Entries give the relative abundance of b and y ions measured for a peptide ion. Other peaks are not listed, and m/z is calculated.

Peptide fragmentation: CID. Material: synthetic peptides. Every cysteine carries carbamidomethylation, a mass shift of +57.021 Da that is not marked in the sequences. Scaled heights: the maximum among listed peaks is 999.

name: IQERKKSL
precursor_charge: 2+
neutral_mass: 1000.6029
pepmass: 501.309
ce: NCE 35
x: [219.134, 242.150, 347.229, 371.193, 380.737, 392.245, 435.761, 444.767, 475.324, 527.294, 631.425, 655.389, 760.468, 783.484, 888.526]
h: [80, 100, 90, 100, 20, 999, 480, 839, 60, 40, 190, 250, 260, 180, 40]
annotation: ["y2", "b2", "y3", "b3", "y6++", "b6++", "b7++", "y7++", "y4", "b4", "y5", "b5", "y6", "b6", "y7"]

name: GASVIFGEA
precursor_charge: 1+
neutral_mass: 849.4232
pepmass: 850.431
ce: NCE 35
x: [315.166, 423.187, 428.250, 536.271, 575.319, 632.340, 635.340, 722.372, 761.383, 793.409]
h: [30, 30, 80, 100, 190, 90, 30, 50, 999, 40]
annotation: ["b4", "y4", "b5", "y5", "b6", "b7", "y6", "y7", "b8", "y8"]

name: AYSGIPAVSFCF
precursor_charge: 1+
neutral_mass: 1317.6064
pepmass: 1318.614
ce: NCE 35
x: [560.217, 589.298, 659.286, 660.335, 730.323, 759.404, 827.376, 846.436, 993.504, 997.481, 1153.535]
h: [40, 10, 40, 130, 60, 709, 410, 170, 470, 30, 999]
annotation: ["y4", "b6", "y5", "b7", "y6", "b8", "y7", "b9", "b10", "y9", "b11"]

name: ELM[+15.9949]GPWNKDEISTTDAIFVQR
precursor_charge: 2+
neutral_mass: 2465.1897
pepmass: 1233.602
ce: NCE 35
x: [402.246, 549.314, 662.398, 733.436, 811.923, 844.366, 848.462, 949.510, 1010.510, 1039.021, 1050.558, 1087.488, 1112.539, 1137.590, 1146.546, 1169.081, 1216.530, 1250.674, 1329.614, 1379.717, 1416.646, 1494.743, 1622.838, 1733.769, 1736.881, 1917.890]
h: [80, 280, 80, 959, 40, 80, 160, 160, 200, 440, 240, 240, 200, 999, 40, 480, 240, 360, 160, 559, 40, 519, 240, 320, 200, 80]
annotation: ["y3", "y4", "y5", "y6", "y14++", "b7", "y7", "y8", "y17++", "y18++", "y9", "b9", "y19++", "y10", "b20++", "y20++", "b10", "y11", "b11", "y12", "b12", "y13", "y14", "b15", "y15", "b17"]

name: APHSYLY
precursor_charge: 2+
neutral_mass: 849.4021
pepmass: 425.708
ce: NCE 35
x: [182.081, 295.165, 306.156, 335.171, 390.190, 393.188, 556.251, 669.336]
h: [599, 60, 10, 70, 10, 20, 60, 999]
annotation: ["y1", "y2", "b3", "b6++", "y6++", "b4", "b5", "b6"]

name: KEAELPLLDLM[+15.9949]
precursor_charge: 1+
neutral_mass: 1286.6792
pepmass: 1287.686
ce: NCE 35
x: [507.248, 571.309, 668.361, 717.385, 781.445, 830.469, 894.529, 959.512, 1009.556, 1030.549, 1122.641, 1159.592]
h: [30, 140, 30, 509, 190, 130, 579, 10, 999, 30, 879, 30]
annotation: ["y4", "b5", "b6", "y6", "b7", "y7", "b8", "y8", "b9", "y9", "b10", "y10"]

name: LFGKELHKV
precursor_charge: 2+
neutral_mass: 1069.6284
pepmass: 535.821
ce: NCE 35
x: [246.181, 261.160, 313.187, 318.181, 383.240, 405.745, 413.235, 446.276, 477.282, 479.279, 496.324, 575.319, 625.367, 688.403, 753.462, 810.483, 825.462, 953.557, 957.552]
h: [80, 50, 30, 20, 50, 160, 70, 30, 999, 250, 40, 40, 50, 40, 20, 270, 190, 10, 20]
annotation: ["y2", "b2", "y5++", "b3", "y3", "y7++", "b7++", "b4", "b8++", "y8++", "y4", "b5", "y5", "b6", "y6", "y7", "b7", "b8", "y8"]

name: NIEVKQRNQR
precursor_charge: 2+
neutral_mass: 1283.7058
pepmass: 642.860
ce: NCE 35
x: [228.134, 292.674, 303.178, 351.194, 356.703, 357.177, 417.220, 456.245, 464.775, 491.775, 529.297, 573.322, 584.340, 585.839, 712.399, 829.475, 868.500, 982.543, 1110.601]
h: [100, 40, 120, 180, 140, 140, 220, 320, 999, 120, 200, 40, 100, 160, 120, 180, 60, 100, 320]
annotation: ["b2", "b5++", "y2", "y5++", "b6++", "b3", "y3", "b4", "y7++", "b8++", "y8++", "y4", "b5", "y9++", "b6", "y6", "b7", "b8", "b9"]

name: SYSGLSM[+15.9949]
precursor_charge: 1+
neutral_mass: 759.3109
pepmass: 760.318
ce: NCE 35
x: [253.085, 338.135, 366.169, 395.156, 423.191, 508.240, 510.223, 595.272, 673.286]
h: [360, 20, 120, 40, 210, 519, 999, 549, 30]
annotation: ["y2", "b3", "y3", "b4", "y4", "b5", "y5", "b6", "y6"]

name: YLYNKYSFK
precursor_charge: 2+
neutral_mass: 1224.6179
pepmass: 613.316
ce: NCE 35
x: [277.155, 294.181, 381.213, 393.711, 440.218, 466.729, 475.243, 531.785, 544.277, 554.261, 672.372, 682.356, 786.414, 845.419, 932.451, 949.478, 1062.562, 1079.520]
h: [200, 50, 90, 20, 30, 60, 569, 350, 210, 30, 130, 30, 330, 60, 150, 999, 70, 80]
annotation: ["b2", "y2", "y3", "y6++", "b3", "b7++", "y7++", "y8++", "y4", "b4", "y5", "b5", "y6", "b6", "b7", "y7", "y8", "b8"]

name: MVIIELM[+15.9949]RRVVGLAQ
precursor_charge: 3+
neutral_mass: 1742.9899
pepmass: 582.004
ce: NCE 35
x: [218.114, 231.116, 523.300, 629.362, 644.364, 678.896, 700.906, 707.407, 757.448, 763.949, 799.468, 806.982]
h: [30, 30, 10, 20, 20, 60, 80, 20, 400, 380, 999, 60]
annotation: ["y2", "b2", "y9++", "b10++", "y11++", "b11++", "y12++", "b12++", "y13++", "b13++", "b14++", "y14++"]

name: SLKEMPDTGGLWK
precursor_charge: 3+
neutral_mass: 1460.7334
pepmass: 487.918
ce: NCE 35
x: [201.123, 295.154, 329.218, 331.187, 333.192, 343.681, 388.701, 401.194, 437.227, 446.276, 451.718, 458.261, 480.229, 503.298, 560.319, 565.282, 589.301, 631.316, 658.321, 661.367, 687.858, 776.394, 801.381, 873.446]
h: [238, 48, 48, 333, 95, 143, 143, 476, 999, 48, 951, 48, 143, 333, 761, 48, 951, 999, 143, 380, 95, 143, 190, 95]
annotation: ["b2", "b5++", "b3", "y6++", "y2", "b6++", "y7++", "b7++", "y8++", "y3", "b8++", "b4", "b9++", "y4", "y5", "b11++", "b5", "y11++", "b12++", "y6", "y12++", "y7", "b7", "y8"]

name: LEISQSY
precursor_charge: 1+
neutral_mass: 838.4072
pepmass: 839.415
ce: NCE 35
x: [243.134, 269.113, 356.218, 397.172, 443.250, 484.204, 571.309, 597.288, 658.341, 726.330]
h: [50, 20, 150, 150, 130, 240, 679, 440, 999, 30]
annotation: ["b2", "y2", "b3", "y3", "b4", "y4", "b5", "y5", "b6", "y6"]